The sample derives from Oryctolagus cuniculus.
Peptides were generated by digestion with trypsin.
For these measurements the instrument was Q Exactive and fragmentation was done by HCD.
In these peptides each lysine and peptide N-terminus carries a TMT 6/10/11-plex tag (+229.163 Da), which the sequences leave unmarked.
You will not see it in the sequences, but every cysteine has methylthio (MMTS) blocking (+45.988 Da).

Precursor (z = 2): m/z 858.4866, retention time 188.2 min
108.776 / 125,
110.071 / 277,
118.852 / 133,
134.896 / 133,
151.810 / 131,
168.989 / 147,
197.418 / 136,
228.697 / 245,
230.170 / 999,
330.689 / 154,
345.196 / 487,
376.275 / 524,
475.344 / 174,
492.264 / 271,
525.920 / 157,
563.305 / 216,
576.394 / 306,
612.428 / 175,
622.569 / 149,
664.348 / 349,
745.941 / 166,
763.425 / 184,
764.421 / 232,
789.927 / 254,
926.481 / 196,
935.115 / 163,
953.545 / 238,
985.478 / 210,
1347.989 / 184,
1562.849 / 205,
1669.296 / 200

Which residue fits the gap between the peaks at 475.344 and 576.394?
The separation is 101.050, consistent with threonine (T) at residue mass 101.048.

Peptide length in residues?
Its length is 11 residues.

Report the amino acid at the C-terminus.
Lysine (K).

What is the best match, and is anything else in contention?
DFATVYVDTVK
Reliability: 99%

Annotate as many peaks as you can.
376.275 (y1+), 475.344 (y2+), 576.394 (y3+), 953.545 (y6+), 345.196 (b1+), 492.264 (b2+), 563.305 (b3+), 664.348 (b4+), 763.425 (b5+), 926.481 (b6+), 230.170 (cleaved tag)

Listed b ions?
b1, b2, b3, b4, b5 and b6.

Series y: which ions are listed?
y1, y2, y3 and y6.

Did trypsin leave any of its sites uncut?
Missed sites: 0.